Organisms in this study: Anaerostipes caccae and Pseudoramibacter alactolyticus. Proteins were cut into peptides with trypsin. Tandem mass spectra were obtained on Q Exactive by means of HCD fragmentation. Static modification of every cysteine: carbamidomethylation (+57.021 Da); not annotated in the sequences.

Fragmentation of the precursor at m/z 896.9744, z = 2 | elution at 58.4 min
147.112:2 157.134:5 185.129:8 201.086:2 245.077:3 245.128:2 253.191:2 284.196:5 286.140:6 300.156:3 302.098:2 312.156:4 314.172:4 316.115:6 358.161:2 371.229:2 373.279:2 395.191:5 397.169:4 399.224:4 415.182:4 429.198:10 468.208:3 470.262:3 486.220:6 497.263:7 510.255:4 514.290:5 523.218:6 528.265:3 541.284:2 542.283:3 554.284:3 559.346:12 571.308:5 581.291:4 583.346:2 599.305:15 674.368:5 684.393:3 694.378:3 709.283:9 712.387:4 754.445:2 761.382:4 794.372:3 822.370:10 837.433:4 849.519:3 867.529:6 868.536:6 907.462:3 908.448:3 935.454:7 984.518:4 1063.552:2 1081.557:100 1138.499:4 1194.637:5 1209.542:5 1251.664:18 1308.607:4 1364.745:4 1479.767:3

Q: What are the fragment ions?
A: 147.112 -> y1, 373.279 -> y3, 559.346 -> y5, 674.368 -> y6, 837.433 -> y7, 984.518 -> y8, 1081.557 -> y9, 541.284 -> y9^2, 1194.637 -> y10, 1251.664 -> y11, 1364.745 -> y12, 1479.767 -> y13, 185.129 -> b2, 314.172 -> b3, 429.198 -> b4, 542.283 -> b5, 599.305 -> b6, 712.387 -> b7, 1063.552 -> y9-H2O, 581.291 -> b6-H2O, 694.378 -> b7-H2O, 157.134 -> a2, 514.290 -> a5, 571.308 -> a6, 684.393 -> a7, 201.086 -> int(AE), 245.077 -> int(ED), 245.128 -> int(PF), 284.196 -> int(LGI), 286.140 -> int(DLG), 300.156 -> int(GEL), 302.098 -> int(DGE), 316.115 -> int(AED), 358.161 -> int(EDL), 399.224 -> int(DLGI), 415.182 -> int(EDLG), 523.218 -> int(PFYD), 709.283 -> int(PFYDGE)

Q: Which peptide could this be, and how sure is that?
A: LAEDLGIPFYDGELLK (99%)

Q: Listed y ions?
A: y1, y3, y5, y6, y7, y8, y9, y10, y11, y12 and y13.